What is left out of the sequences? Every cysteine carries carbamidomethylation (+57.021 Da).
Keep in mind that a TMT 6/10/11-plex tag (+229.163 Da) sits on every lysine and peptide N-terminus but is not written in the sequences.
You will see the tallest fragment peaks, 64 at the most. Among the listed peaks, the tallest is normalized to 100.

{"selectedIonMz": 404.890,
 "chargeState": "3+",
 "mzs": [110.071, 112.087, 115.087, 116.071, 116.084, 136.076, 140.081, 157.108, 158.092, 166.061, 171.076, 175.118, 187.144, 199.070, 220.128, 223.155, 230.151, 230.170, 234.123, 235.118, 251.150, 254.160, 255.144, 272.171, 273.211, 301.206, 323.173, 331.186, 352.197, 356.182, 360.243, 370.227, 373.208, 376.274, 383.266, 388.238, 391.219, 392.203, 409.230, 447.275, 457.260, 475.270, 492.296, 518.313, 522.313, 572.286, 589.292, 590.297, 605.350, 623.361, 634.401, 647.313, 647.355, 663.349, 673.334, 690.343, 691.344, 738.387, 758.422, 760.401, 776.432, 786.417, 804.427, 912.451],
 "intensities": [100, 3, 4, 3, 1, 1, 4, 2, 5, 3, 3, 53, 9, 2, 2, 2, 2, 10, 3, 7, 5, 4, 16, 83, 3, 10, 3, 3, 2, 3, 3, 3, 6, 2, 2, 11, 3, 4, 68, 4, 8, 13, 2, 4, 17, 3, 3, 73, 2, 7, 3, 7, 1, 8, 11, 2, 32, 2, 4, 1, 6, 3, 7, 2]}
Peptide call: ASSDTLHPR
Conf.: 0.99
Mods: only the fixed ones
Chemical formula: C48[13C]4H86N15[15N]O17
Theoretical neutral mass: 1211.6461 Da
Share of listed intensity explained: 88%
Bonds covered: 8 of 8
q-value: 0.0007
From protein: U5 small nuclear ribonucleoprotein 200 kDa helicase (NEMVEDRAFT_v1g158557, A7RH22)
Protein positions: 249-257
Measured neutral mass: 1211.648 Da
Residues the ladder does not order: none
Peak assignments:
110.07  H immonium
112.09  R-NH3 immonium
157.11  y(1)-H2O
158.09  y(1)-NH3
175.12  y(1)
223.16  internal LH-CO
230.17  tag ion
235.12  internal HP
251.15  internal LH
254.16  y(2)-H2O
255.14  y(2)-NH3
272.17  y(2)
273.21  a(1)
301.21  b(1)
352.20  internal TLH
360.24  a(2)
370.23  b(2)-H2O
388.24  b(2)
391.22  y(3)-H2O
392.20  y(3)-NH3
409.23  y(3)
447.28  a(3)
457.26  b(3)-H2O
475.27  b(3)
522.31  y(4)
572.29  b(4)-H2O
590.30  b(4)
605.35  y(5)-H2O
623.36  y(5)
663.35  a(5)
673.33  b(5)-H2O
691.34  b(5)
738.39  y(6)
776.43  a(6)
786.42  b(6)-H2O
804.43  b(6)
912.45  y(8)

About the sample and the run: Sample origin: Nematostella vectensis. Sample details: material: decellularized mesoglea (extracellular matrix). Peptides were generated by digestion with trypsin. Data acquired on Q Exactive.